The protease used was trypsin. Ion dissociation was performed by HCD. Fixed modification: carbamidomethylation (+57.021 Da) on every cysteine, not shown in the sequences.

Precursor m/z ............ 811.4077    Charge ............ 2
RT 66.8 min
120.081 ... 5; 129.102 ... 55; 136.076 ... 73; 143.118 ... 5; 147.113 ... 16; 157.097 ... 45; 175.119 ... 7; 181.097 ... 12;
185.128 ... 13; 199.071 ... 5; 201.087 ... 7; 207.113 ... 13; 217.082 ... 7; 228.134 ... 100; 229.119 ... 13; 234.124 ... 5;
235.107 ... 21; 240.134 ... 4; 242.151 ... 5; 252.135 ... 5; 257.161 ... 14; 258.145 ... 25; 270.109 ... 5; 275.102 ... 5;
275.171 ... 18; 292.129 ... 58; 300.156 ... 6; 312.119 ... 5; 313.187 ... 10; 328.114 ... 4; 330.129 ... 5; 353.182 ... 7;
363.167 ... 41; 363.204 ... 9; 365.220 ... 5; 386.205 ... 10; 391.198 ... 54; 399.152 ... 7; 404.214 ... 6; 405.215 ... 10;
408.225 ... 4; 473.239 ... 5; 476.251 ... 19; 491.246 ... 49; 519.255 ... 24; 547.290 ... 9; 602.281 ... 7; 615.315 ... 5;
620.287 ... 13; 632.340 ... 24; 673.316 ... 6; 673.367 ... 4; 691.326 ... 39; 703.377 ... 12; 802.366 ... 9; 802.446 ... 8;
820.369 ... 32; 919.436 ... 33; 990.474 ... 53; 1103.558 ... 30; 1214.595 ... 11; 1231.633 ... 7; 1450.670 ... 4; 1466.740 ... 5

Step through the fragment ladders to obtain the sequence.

With m/z 811.4077 and charge 2+, the precursor has a neutral mass of 1620.801 Da.

y ions read from the C-terminal end; the starting point is water plus a proton (19.018):
y1 147.113: +128.095 = K
y2 275.171: +128.058 = Q
y3 404.214: +129.043 = E
y4 491.246: +87.032 = S
y5 620.287: +129.041 = E
y6 691.326: +71.039 = A
y7 820.369: +129.043 = E
y8 919.436: +99.067 = V
y9 990.474: +71.038 = A
y10 1103.558: +113.084 = L/I
Spacing between the final y ion and MH+: 518.25 = an unread stretch

b series, read from the N-terminus, starting from a proton (1.007):
b? 157.097: +156.090 = a gap that could be R, or G + V
b? 228.134: +71.037 = A
b? 391.198: +163.064 = Y
b? 519.255: +128.057 = Q
b? 632.340: +113.085 = L/I
b? 703.377: +71.037 = A
b? 802.446: +99.069 = V

Sequence with mass gaps: [gap 156.090]AYQLAVEAESEQK. L = Leu or Ile.

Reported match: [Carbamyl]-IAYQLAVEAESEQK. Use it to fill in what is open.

[Carbamyl]-I accounts for the 156.090 gap (calc. 156.090).
Peptide mass: 1620.800 Da (calculated).

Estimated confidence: secure
Peak labels: y1 at 147.113; y2 at 275.171; y3 at 404.214; y4 at 491.246; y5 at 620.287; y6 at 691.326; y7 at 820.369; y8 at 919.436; y9 at 990.474; y10 at 1103.558; b1 at 157.097; b2 at 228.134; b3 at 391.198; b4 at 519.255; b5 at 632.340; b6 at 703.377; b7 at 802.446; y2-H2O at 257.161; y2-NH3 at 258.145; y3-H2O at 386.205; y4-H2O at 473.239; y5-H2O at 602.281; y6-H2O at 673.316; y11-NH3 at 1214.595; b5-NH3 at 615.315; a1 at 129.102; a3 at 363.204; internal LA at 185.128; internal ES-H2O at 199.071; internal EA at 201.087; internal AY-CO at 207.113; internal ES at 217.082; internal VE at 229.119; internal AY at 235.107; internal QL at 242.151; internal YQ at 292.129; internal AVE at 300.156; internal EAE-H2O at 312.119; internal QLA at 313.187; internal EAE at 330.129; internal AYQ at 363.167; internal YQL at 405.215; internal AYQL at 476.251; Imm-Y at 136.076